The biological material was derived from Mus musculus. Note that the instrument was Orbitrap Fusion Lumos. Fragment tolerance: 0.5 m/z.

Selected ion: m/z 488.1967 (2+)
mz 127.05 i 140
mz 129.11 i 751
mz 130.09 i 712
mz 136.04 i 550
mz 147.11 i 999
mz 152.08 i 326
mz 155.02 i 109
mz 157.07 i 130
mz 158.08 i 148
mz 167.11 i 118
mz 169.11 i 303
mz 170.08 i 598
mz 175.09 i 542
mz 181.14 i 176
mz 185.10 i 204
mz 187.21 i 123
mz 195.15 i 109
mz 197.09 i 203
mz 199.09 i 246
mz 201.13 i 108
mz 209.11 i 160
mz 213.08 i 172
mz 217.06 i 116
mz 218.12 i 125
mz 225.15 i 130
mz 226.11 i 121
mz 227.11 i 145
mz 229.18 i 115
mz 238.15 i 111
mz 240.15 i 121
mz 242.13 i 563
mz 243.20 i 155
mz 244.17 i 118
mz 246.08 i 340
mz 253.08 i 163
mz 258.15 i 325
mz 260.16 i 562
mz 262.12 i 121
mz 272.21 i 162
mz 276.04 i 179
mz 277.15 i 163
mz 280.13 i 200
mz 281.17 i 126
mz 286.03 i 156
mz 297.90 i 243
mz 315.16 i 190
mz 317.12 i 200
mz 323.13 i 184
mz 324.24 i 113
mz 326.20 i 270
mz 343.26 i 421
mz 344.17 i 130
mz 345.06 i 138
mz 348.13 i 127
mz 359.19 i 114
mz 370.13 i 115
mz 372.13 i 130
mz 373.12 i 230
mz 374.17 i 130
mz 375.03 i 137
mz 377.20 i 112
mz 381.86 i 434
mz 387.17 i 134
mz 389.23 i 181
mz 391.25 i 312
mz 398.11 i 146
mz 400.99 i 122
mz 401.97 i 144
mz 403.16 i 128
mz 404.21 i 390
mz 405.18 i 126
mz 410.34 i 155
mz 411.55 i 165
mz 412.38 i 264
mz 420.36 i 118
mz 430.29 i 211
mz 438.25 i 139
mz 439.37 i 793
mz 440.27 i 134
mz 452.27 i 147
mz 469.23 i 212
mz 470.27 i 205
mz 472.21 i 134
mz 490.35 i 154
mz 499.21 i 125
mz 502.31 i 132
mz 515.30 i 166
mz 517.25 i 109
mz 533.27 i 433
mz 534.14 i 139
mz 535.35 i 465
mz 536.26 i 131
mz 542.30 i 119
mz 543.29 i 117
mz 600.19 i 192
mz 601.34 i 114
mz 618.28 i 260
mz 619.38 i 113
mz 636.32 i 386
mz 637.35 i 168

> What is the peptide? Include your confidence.
GS[Phospho]DTGSMLK (prob. 99%)

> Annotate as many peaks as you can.
147.11 y1, 439.37 precursor-H3PO4++, 129.11 y1-H2O, 242.13 b3-H3PO4 or y2-H2O, 260.16 y2, 535.35 y5, 636.32 y6, 391.25 y3, 618.28 b7-H3PO4 or y6-H2O, 197.09 a2, 637.35 y6 isotope, 127.05 b2-H3PO4, 536.26 y5 isotope

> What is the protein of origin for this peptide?
Ribosomal protein S6 kinase delta-1 (Rps6kc1, Q8BLK9), residues 459 to 467.